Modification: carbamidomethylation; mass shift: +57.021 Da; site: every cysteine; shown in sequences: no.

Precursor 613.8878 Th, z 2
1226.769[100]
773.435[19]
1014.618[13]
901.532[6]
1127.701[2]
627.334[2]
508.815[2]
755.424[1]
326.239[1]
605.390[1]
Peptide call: VILKPK(hib)SLDK [long shot, 35%]
Precursor neutral mass: 1225.761 Da
Assignments: 326.239 = b3+, 627.334 = internal PK(hib)SLD, 755.424 = y6-H2O+, 773.435 = y6+, 901.532 = y7+, 1014.618 = y8+, 1127.701 = y9+, 1226.769 = precursor+

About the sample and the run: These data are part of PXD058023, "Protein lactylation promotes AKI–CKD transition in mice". The sample material stems from Mus musculus. Experimental condition: material: kidney. The digest was prepared with trypsin. The measurements were made on timsTOF Pro. Peaks come from MaxQuant's processed lists, in which most multiply charged fragments are given as 1+.